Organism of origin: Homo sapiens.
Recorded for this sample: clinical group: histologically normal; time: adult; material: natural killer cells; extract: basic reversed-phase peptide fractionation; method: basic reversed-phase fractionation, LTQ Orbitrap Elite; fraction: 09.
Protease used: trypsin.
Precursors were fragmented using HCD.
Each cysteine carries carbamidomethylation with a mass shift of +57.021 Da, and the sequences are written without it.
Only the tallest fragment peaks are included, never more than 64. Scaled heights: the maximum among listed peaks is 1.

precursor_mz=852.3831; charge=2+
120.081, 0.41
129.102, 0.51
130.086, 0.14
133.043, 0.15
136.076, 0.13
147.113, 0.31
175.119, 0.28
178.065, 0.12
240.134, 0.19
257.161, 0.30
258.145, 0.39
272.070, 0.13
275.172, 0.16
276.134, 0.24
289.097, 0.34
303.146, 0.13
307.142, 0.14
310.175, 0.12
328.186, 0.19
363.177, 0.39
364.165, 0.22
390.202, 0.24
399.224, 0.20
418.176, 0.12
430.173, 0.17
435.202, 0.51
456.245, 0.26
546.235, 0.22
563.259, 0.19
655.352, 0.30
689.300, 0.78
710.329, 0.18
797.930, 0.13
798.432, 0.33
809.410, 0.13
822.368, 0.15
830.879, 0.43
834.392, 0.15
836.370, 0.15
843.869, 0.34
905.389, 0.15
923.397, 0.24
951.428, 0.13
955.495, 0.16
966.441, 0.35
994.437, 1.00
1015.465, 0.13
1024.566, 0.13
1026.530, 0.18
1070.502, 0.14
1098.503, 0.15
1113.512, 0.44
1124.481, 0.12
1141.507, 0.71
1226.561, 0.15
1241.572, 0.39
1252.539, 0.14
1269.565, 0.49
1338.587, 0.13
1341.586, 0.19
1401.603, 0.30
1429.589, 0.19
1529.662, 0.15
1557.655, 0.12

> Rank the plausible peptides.
(+43.01)-YRPNDFSAFQCQK
Conf.: near certain

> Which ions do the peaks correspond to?
994.44 → b8
689.30 → b5
1141.51 → b9
129.10 → y1-H2O
435.20 → y3
1269.57 → b10
1113.51 → a9
120.08 → F immonium
363.18 → b2
1241.57 → a10
258.15 → y2-NH3
966.44 → a8
843.87 → prec-NH3++
289.10 → int. QC
147.11 → y1
1401.60 → a11
257.16 → y2-H2O
923.40 → b7
276.13 → int. FQ
546.24 → y4-NH3
1429.59 → b11
563.26 → y4
1341.59 → y11
710.33 → y5
275.17 → y2
905.39 → b7-H2O
133.04 → C(cam) immonium
836.37 → b6
1529.66 → a12
130.09 → y1-NH3
1252.54 → b10-NH3
136.08 → Y immonium
1015.47 → y8
418.18 → y3-NH3
1557.66 → b12
1124.48 → b9-NH3

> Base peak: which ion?
m/z 994.437, ion b8, the first 8 residues (YRPNDFSA), charge 1+.